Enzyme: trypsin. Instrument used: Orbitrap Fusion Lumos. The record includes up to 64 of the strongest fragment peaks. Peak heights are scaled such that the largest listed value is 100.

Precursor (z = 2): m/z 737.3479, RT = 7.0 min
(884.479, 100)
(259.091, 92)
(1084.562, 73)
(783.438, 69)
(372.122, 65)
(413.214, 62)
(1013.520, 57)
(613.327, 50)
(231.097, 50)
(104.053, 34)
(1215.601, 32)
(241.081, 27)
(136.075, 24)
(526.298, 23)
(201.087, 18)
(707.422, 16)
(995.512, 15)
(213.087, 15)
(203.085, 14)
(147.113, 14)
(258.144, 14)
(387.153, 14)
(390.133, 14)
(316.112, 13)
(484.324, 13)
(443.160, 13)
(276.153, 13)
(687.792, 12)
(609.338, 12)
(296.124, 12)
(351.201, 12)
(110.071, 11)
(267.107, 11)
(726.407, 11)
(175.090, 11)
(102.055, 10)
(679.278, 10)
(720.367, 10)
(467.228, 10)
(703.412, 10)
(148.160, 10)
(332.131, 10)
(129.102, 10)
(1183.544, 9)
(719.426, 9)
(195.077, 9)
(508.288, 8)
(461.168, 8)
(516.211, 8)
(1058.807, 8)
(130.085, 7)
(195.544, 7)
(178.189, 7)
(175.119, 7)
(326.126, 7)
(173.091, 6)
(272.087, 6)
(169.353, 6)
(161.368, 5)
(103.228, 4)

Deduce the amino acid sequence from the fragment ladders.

At charge 2+, a precursor m/z of 737.3479 gives a neutral mass of 1472.681 Da.

From the C-terminus, the y series, with water plus one proton (19.018) as its origin:
y1 147.113: +128.095 = K
y2 276.153: +129.040 = E
y3 413.214: +137.061 = H
y4 526.298: +113.084 = L/I
y5 613.327: +87.029 = S
y6 726.407: +113.080 = L/I
y7 783.438: +57.031 = G
y8 884.479: +101.041 = T
y9 1013.520: +129.041 = E
y10 1084.562: +71.042 = A
y11 1215.601: +131.039 = M
Delta (MH+ - last y): 258.09 = tentatively E + E

b ladder as read from the N-terminus, with a proton (1.007) as the base:
b2 259.091: +258.084 = tentatively E + E
b3 390.133: +131.042 = M
b4 461.168: +71.035 = A

These steps get as far as <258.084>MAETGLSLHEK, leaving the gaps open. Mass does not tell L from I, so L stands for either.

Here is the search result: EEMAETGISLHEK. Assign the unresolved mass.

The gap of 258.084 is EE, calculated 258.085.
The peptide's calculated mass is 1472.682 Da.

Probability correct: 0.99
Fragment annotation:
147.113: y_1
276.153: y_2
413.214: y_3
526.298: y_4
613.327: y_5
726.407: y_6
783.438: y_7
884.479: y_8
1013.520: y_9
1084.562: y_10
1215.601: y_11
259.091: b_2
390.133: b_3
461.168: b_4
129.102: y_1-H2O
130.085: y_1-NH3
258.144: y_2-H2O
508.288: y_4-H2O
995.512: y_9-H2O
241.081: b_2-H2O
372.122: b_3-H2O
443.160: b_4-H2O
102.055: a_1
231.097: a_2
173.091: int(AE-CO)
175.090: int(MA-CO)
201.087: int(AE)
203.085: int(MA)
267.107: int(HE)
104.053: immonium M
110.071: immonium H